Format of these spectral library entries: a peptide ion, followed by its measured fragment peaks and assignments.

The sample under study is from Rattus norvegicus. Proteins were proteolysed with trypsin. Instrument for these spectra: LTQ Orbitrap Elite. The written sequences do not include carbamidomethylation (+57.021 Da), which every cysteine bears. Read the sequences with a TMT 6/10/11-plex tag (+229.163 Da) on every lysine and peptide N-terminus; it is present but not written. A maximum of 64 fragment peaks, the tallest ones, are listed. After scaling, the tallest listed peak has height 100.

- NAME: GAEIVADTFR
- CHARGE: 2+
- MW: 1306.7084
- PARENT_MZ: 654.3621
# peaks
110.072(15.5)
112.088(6.2) R-NH3 immonium
120.082(25.4) F immonium
136.077(4.7)
155.083(5.8)
158.093(16.8) y(1)-NH3
173.151(5.0)
175.109(5.5)
175.119(65.8) y(1)
176.161(6.7)
188.161(7.9)
221.129(10.1) int(TF-CO)
230.170(77.3) cleaved tag
248.181(15.5)
249.123(9.0) int(TF)
259.198(5.1) a(1)
270.110(4.8)
273.213(4.8)
287.192(13.3) b(1)
305.161(19.6) y(2)-NH3
322.187(12.4) y(2)
330.234(11.9) a(2)
350.215(10.2)
358.228(14.9) b(2)
376.276(23.4)
379.209(8.9)
406.209(6.0) y(3)-NH3
423.235(100.0) y(3)
429.089(6.3)
459.276(9.2) a(3)
487.271(54.4) b(3)
505.319(8.2)
508.792(40.5)
538.262(6.0) y(4)
565.335(11.1)
572.361(11.5) a(4)
600.355(57.5) b(4)
609.299(6.4) y(5)
618.400(6.2)
621.877(5.3)
622.388(15.6)
632.853(8.9)
645.355(4.9) p-H2O(2+)
671.426(5.7) a(5)
699.424(36.5) b(5)
708.365(7.3) y(6)
715.454(22.2)
770.463(18.2) b(6)
821.453(17.6) y(7)
885.489(56.0) b(7)
902.037(4.7)
950.487(8.2) y(8)
958.533(4.8)
968.527(5.8) b(8)-H2O
986.536(12.0) b(8)
1021.528(6.3) y(9)
1078.553(19.4)
1086.631(4.7)
1132.570(5.6)
1134.573(5.8)
1135.577(8.7)
1149.589(35.1)
1150.588(49.8)
1152.596(46.1)
Est. probability: 0.99